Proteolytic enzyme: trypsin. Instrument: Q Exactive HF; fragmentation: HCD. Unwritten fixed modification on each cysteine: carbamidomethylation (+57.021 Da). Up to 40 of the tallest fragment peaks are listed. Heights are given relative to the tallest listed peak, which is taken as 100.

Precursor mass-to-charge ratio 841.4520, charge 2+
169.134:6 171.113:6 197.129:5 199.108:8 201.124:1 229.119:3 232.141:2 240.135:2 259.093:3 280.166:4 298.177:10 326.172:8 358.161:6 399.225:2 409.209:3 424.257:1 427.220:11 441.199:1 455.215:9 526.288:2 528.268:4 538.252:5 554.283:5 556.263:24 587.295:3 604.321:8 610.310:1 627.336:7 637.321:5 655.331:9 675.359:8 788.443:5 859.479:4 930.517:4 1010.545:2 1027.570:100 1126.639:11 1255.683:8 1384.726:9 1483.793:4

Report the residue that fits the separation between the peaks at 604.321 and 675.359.
Spacing 71.038 -> alanine (A), residue mass 71.037.

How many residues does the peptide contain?
16 residues long.

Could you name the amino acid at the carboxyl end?
It is arginine (R).

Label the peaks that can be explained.
y10 (1027.570), b5 (556.263), b4 (427.220), y11 (1126.639), b3 (298.177), b6 (655.331), internal PVEE (455.215), y13 (1384.726), internal PVE (326.172), y5 (604.321), y6 (675.359), y12 (1255.683), b2 (199.108), a6 (627.336), internal VEE (358.161), internal PV-CO (169.134), a2 (171.113), b6-H2O (637.321), internal PV (197.129), b5-H2O (538.252), internal PVEEV (554.283), y7 (788.443), b3-H2O (280.166), y14 (1483.793), y8 (859.479), y9 (930.517), a5 (528.268), y5-NH3 (587.295), internal VE (229.119), b4-H2O (409.209), internal EE (259.093), y10-NH3 (1010.545), internal PAA (240.135), a4 (399.225), y2 (232.141), internal PAAIA (424.257), internal VE-CO (201.124)

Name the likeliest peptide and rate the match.
1. TPVEEVPAAIAPFQGR, probability 0.99

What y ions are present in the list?
y2, y5, y6, y7, y8, y9, y10, y11, y12, y13 and y14.

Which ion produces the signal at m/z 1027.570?
Peak m/z 1027.570 -> y10: the last 10 residues (PAAIAPFQGR), charge 1+.

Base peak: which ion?
m/z 1027.570 is identified as y10, representing the last 10 residues (PAAIAPFQGR), charge 1+.